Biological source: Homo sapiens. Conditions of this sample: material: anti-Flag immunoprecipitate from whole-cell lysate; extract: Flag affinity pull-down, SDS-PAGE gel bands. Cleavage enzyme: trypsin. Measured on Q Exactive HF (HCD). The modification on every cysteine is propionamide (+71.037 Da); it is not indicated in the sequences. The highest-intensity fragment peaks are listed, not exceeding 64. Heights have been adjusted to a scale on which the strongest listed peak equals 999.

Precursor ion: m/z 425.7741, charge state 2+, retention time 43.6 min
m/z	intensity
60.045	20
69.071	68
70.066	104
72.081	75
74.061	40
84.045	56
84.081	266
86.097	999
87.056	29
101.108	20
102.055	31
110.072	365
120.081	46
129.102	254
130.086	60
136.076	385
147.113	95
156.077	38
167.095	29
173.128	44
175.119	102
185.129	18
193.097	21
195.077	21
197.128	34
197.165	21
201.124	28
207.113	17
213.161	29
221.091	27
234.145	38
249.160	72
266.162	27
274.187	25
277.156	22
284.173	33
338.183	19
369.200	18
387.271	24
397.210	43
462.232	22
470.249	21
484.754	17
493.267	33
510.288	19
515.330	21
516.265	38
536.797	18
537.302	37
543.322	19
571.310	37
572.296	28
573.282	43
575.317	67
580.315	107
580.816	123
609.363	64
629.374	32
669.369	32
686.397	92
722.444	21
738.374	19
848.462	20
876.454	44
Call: KIVIYSK (confidence 99%)
Modified residues: none; Molecular formula: C41H71N9O10; Theoretical neutral mass: 849.5324 Da; Mass error: +1.5 ppm; Bonds covered: 6 of 6; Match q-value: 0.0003; Order taken from the database: none
Marked peaks: y1 +K 147.113 | y2 +S 234.145 | y3 +Y 397.210 | y4 +I 510.288 | y5 +V 609.363 | y6 +I 722.444 | y1-H2O 129.102 | y1-NH3 130.086 | y4-NH3 493.267 | a1 101.108 | imm S 60.045 | imm V 72.081 | imm K-NH3 84.081 | imm L/I 86.097 | imm Y 136.076